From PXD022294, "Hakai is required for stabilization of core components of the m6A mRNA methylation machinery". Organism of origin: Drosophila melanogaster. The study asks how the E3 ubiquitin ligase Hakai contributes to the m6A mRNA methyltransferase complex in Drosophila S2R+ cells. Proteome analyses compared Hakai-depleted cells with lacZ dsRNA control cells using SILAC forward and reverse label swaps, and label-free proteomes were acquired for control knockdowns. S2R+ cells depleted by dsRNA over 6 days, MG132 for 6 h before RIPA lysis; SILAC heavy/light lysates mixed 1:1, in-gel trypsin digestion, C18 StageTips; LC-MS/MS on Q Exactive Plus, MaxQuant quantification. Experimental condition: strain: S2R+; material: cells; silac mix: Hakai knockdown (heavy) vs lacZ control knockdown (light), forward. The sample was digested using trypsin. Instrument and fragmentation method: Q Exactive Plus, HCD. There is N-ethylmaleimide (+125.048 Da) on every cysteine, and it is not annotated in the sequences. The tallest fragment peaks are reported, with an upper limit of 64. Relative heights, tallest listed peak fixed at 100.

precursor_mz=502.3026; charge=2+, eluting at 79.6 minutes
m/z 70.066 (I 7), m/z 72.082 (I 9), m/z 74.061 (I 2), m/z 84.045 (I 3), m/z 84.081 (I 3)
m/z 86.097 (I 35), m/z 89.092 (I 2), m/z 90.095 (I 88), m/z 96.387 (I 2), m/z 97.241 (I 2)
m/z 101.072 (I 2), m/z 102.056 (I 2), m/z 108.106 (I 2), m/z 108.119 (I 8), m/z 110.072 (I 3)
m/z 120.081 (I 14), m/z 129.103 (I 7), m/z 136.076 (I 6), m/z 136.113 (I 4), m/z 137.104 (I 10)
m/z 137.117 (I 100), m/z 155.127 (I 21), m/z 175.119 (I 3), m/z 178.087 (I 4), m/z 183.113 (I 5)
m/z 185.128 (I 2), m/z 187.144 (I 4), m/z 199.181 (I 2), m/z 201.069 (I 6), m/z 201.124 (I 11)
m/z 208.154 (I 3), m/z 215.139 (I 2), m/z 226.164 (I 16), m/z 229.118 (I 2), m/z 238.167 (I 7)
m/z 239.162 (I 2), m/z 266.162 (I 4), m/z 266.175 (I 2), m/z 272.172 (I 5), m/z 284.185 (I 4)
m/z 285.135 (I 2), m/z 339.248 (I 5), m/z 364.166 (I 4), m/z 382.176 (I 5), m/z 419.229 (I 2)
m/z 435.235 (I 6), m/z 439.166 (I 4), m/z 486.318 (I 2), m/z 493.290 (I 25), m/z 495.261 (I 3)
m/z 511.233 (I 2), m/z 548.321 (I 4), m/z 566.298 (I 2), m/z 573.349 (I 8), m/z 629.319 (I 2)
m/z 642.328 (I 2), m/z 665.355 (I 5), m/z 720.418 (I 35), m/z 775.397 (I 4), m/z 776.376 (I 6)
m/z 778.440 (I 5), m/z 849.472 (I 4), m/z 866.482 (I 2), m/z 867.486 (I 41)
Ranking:
1. K[Label:13C(6)15N(2)]FFSFIAK[Label:13C(6)15N(2)] - 99%
Mods: a heavy SILAC label on K1 and a heavy SILAC label on K8
Elemental formula: C39[13C]12H74N6[15N]4O10
Calculated mass: 1002.5873 Da
Share of listed intensity explained: 53%
Taxon: Drosophila melanogaster
Precursor neutral mass: 1002.591 Da
Labelled peaks: 86.097 (immonium L/I), 120.081 (immonium F), 137.117 (y(1)-18), 155.127 (y(1)), 208.154 (y(2)-18), 226.164 (y(2)), 266.175 (b(2)-18), 284.185 (b(2)), 339.248 (y(3)), 364.166 (internal-FFS-18), 382.176 (internal-FFS), 419.229 (internal-SFIA), 486.318 (y(4)), 495.261 (internal-FSFI), 573.349 (y(5)), 665.355 (b(5)), 720.418 (y(6)), 778.440 (b(6)), 849.472 (b(7)), 867.486 (y(7))